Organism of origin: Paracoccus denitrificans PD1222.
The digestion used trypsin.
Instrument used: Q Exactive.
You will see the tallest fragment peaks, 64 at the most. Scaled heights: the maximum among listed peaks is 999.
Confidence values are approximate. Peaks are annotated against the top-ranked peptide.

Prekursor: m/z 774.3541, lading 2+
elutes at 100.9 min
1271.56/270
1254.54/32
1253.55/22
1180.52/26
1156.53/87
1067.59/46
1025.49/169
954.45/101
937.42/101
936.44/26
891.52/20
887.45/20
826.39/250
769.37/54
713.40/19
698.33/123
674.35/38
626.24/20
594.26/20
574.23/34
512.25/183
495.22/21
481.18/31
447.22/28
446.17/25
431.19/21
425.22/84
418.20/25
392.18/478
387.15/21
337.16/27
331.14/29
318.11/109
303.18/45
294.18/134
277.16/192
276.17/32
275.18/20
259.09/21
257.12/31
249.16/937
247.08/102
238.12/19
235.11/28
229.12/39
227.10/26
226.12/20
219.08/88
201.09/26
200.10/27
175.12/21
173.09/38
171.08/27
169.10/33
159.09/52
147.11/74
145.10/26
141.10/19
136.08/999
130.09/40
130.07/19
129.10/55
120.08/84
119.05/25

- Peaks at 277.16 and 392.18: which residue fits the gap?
  The gap amounts to 115.02; the matching residue is aspartate (D) at residue mass 115.03.

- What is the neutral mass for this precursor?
  Using (m/z − 1.00728) × 2, the mass is 1546.694 Da.

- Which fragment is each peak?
  y1 at 147.11; y2 at 294.18; y3 at 425.22; y4 at 512.25; y5 at 698.33; y6 at 769.37; y7 at 826.39; y8 at 954.45; y9 at 1025.49; y10 at 1156.53; y11 at 1271.56; b2 at 277.16; b3 at 392.18; b5 at 594.26; y1-H2O at 129.10; y1-NH3 at 130.09; y2-H2O at 276.17; y8-H2O at 936.44; y8-NH3 at 937.42; y11-H2O at 1253.55; a2 at 249.16; int AQ at 200.10; int SM at 219.08; int ID at 229.12; int DM at 247.08; int AQG at 257.12; int DMA at 318.11; int MAQ at 331.14; int DMAQ at 446.17; imm F at 120.08; imm Y at 136.08; imm W at 159.09; y11-H2O isotope at 1254.54

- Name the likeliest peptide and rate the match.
  YIDMAQGAWSMFK (0.99)

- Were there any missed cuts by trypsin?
  Count: 0.

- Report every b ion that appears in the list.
  b2, b3 and b5.

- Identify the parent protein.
  DUF1428 domain-containing protein (Pden_2327, A1B4H4), residues 19 to 31.